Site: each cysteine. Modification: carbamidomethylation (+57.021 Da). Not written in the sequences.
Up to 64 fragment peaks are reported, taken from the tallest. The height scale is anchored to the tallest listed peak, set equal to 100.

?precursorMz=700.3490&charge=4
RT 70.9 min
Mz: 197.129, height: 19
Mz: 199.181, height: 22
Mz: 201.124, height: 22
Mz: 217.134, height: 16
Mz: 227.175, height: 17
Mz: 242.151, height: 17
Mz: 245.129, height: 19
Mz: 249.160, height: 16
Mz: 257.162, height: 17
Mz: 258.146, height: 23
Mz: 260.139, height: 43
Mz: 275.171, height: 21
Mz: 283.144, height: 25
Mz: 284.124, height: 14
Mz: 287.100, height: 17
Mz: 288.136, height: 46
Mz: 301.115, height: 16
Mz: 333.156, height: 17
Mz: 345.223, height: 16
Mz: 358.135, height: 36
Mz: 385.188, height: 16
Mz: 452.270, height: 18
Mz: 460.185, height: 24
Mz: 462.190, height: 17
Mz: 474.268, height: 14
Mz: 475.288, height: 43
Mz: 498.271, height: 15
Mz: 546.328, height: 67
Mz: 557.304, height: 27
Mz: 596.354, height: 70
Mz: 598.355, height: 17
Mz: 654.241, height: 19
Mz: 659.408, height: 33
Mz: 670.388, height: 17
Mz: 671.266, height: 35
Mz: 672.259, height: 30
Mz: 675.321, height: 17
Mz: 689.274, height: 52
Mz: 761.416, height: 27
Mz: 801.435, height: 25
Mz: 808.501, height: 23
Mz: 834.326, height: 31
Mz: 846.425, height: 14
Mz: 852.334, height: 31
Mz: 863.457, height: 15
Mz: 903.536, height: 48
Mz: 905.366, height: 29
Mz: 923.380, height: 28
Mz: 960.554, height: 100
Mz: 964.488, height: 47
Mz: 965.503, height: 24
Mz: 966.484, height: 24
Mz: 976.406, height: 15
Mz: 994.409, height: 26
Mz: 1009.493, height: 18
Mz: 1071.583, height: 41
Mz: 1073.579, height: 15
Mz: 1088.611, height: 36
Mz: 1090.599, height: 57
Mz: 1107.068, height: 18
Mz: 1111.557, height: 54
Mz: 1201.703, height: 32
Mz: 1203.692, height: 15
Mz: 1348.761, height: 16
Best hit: NGTETDAYAAVGDNAFLQGPFIATVQK 99%
Modified residues: none
Calculated mass: 2797.3559 Da
Mass error: +3.9 ppm
Backbone bonds with an ion: 13 of 26
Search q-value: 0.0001
Measured neutral mass: 2797.367 Da
Peak identities:
* 201.124 = TV internal
* 242.151 = LQ internal
* 245.129 = a3+
* 257.162 = y2-H2O+
* 258.146 = y2-NH3+
* 275.171 = y2+
* 287.100 = GDN internal
* 301.115 = DNA internal
* 333.156 = NAF internal
* 358.135 = GDNA internal
* 452.270 = y8++
* 475.288 = y4+
* 546.328 = y5+
* 659.408 = y6+
* 671.266 = b7-H2O+
* 672.259 = b7-NH3+
* 689.274 = b7+
* 834.326 = b8-H2O+
* 852.334 = b8+
* 903.536 = y8+
* 905.366 = b9-H2O+
* 923.380 = b9+
* 960.554 = y9+
* 965.503 = y19-NH3++
* 976.406 = b10-H2O+
* 994.409 = b10+
* 1071.583 = y10-NH3+
* 1088.611 = y10+
* 1201.703 = y11+
* 1348.761 = y12+

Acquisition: The runs appear to be proteomic (1 µg total) injections of what may be sand samples, possibly extracted with acetic acid. They fall into two groups (e1 and e2) with three runs each. The proteins were cleaved with trypsin. Fragmentation | HCD.